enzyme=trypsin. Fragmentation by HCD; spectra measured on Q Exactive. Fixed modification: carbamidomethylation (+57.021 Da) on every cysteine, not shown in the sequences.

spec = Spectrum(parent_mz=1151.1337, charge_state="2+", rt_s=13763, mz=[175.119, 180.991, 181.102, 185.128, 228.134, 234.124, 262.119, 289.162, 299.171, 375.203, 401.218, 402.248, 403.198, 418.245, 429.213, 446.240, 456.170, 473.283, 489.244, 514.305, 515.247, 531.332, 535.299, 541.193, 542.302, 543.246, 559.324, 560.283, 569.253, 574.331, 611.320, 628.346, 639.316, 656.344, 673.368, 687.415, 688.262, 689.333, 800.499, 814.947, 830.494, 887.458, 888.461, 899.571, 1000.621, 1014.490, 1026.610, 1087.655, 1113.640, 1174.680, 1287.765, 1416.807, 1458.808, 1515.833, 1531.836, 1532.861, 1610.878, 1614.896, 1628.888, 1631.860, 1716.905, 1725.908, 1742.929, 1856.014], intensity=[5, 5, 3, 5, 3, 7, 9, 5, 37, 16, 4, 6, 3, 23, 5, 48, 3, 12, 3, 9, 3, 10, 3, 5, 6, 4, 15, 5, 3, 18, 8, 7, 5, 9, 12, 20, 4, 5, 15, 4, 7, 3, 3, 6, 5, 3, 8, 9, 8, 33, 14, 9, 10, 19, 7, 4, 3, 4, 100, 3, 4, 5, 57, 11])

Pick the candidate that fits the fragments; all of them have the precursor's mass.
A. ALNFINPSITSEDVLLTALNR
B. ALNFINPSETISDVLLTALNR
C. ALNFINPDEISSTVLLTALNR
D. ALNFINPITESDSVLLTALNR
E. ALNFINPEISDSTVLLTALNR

(C)

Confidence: very strong
Assignments:
mz,ion
175.12,y1 +R
289.16,y2 +N
402.25,y3 +L
473.28,y4 +A
574.33,y5 +T
687.42,y6 +L
800.50,y7 +L
899.57,y8 +V
1000.62,y9 +T
1087.66,y10 +S
1174.68,y11 +S
1287.77,y12 +I
1416.81,y13 +E
1531.84,y14 +D
1628.89,y15 +P
814.95,y15^2+
1742.93,y16 +N
1856.01,y17 +I
185.13,b2 +AL
299.17,b3 +N
446.24,b4 +F
559.32,b5 +I
673.37,b6 +N
1014.49,b9 +PDE
1610.88,y15-H2O
1725.91,y16-NH3
429.21,b4-NH3
542.30,b5-NH3
656.34,b6-NH3
418.25,a4
531.33,a5
228.13,internal LN
234.12,internal NF-CO
262.12,internal NF
375.20,internal LNF
456.17,internal NPDE
489.24,internal NFIN